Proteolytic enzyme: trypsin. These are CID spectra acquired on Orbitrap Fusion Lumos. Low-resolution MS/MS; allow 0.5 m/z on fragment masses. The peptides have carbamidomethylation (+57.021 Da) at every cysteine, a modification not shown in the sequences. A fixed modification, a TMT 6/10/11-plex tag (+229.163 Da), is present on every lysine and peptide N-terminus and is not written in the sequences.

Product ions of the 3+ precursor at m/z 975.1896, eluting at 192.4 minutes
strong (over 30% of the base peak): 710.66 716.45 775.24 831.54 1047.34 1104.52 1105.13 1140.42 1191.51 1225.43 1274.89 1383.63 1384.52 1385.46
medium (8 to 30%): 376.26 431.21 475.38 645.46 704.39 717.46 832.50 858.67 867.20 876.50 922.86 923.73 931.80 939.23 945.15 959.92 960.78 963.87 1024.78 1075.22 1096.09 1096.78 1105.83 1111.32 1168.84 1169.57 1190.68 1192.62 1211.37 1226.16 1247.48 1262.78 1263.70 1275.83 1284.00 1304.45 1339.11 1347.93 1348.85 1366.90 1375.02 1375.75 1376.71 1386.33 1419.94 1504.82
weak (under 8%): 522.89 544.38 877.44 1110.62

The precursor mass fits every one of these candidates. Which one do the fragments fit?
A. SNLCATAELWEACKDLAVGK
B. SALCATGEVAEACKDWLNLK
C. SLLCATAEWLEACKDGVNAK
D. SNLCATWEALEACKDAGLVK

The answer is D. The number of matched b and y ions is 22 for A, 7 for B, 15 for C and 31 for D.

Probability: 99%
Fragment annotation: 716.45 (y5), 1104.52 (b15(2+)), 1274.89 (b19(2+)), 710.66 (y9(2+)), 1225.43 (b18(2+)), 1191.51 (b8), 775.24 (y10(2+)), 1140.42 (b16(2+)), 831.54 (y6), 1047.34 (b14(2+)), 1375.75 (b10), 876.50 (b6), 1024.78 (y14(2+)), 867.20 (y12(2+)), 1168.84 (b17(2+)), 1075.22 (y15(2+)), 1348.85 (y8), 931.80 (y13(2+)), 717.46 (y5 iso1), 376.26 (y1), 1376.71 (b10 iso1), 1504.82 (b11), 645.46 (y4), 704.39 (b4), 1419.94 (y9), 1190.68 (y17(2+)), 475.38 (y2), 1192.62 (b8 iso1), 832.50 (y6 iso1), 1304.45 (y19(2+)), 1247.48 (y18(2+)), 431.21 (b2), 877.44 (b6 iso1), 522.89 (b7-H2O(2+)), 1110.62 (y16(2+)), 544.38 (b3)